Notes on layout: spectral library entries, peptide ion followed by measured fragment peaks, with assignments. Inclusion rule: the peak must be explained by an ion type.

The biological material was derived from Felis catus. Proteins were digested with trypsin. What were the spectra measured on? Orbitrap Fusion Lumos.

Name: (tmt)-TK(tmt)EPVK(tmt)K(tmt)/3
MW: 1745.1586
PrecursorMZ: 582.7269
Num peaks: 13
230.169 100 intact tag
367.269 10 y2++
376.275 30 y1
409.261 20 b3++
465.330 84 y4++
529.848 13 y5++
576.722 37 precursor-H2O+++
685.949 30 b6++
688.475 14 b2
708.479 15 y6++
733.534 16 y2
817.516 46 b3
929.654 31 y4
Assignment confidence: 0.98

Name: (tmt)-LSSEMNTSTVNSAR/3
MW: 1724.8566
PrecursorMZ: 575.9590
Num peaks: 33
102.055 5 imm(E)
104.052 18 imm(M)
158.092 6 y1-NH3
175.118 20 y1
198.087 4 NT-H2O internal
216.097 5 NT internal
230.169 25 intact tag
246.090 6 MN internal
315.258 3 a1
333.188 5 y3
343.253 9 b1
430.202 7 y4-NH3
430.285 9 b2
447.230 32 y4
489.321 3 a3
499.306 8 b3-H2O
517.317 17 b3
546.298 32 y5
618.364 19 a4
628.348 9 b4-H2O
629.334 3 y6-H2O
646.359 100 b4
647.346 45 y6
734.377 48 y7
749.404 8 a5
777.399 48 b5
835.422 16 y8
863.445 4 a6
891.441 30 b6
931.458 10 y9-H2O
932.438 6 y9-NH3
949.464 11 y9
992.492 4 b7
Assignment confidence: 0.99

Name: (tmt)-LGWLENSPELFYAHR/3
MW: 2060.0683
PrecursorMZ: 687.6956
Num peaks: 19
102.055 37 imm(E)
110.071 33 imm(H)
120.080 55 imm(F)
136.075 55 imm(Y)
175.118 53 y1
230.170 99 intact tag
383.215 20 y3
400.275 43 b2
586.354 78 b3
693.345 58 y5
699.438 51 b4
789.397 20 y6-NH3
806.429 68 y6
828.480 60 b5
935.469 30 y7
942.524 37 b6
1001.563 18 a7
1029.554 17 b7
1032.521 100 y8
Assignment confidence: 0.99

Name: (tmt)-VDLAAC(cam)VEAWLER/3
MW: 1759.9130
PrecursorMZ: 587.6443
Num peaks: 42
102.055 3 imm(E)
133.043 29 imm(C(cam))
159.091 16 imm(W)
175.118 23 y1
201.123 3 DL-CO internal
229.118 6 DL internal
230.170 7 intact tag
232.074 5 AC(cam) internal
232.111 12 C(cam)V-CO internal
243.133 2 LE internal
258.123 5 AW internal
260.106 5 C(cam)V internal
287.134 4 y2-NH3
293.652 3 y4-NH3++
300.154 3 DLA internal
301.243 3 a1
304.161 11 y2
329.238 5 b1
369.155 4 EAW-H2O internal
387.165 4 EAW internal
389.148 3 C(cam)VE internal
400.218 5 y3-NH3
417.245 18 y3
444.265 34 b2
529.354 4 a3
557.348 59 b3
600.390 6 a4
603.323 39 y4
628.385 100 b4
671.427 8 a5
674.360 60 y5
699.422 77 b5
785.392 12 y6-H2O
803.402 90 y6
831.457 13 a6
859.451 47 b6
902.469 44 y7
958.519 6 b7
1062.500 17 y8
1087.559 4 b8
1133.533 5 y9
1158.596 4 b9
Assignment confidence: 0.99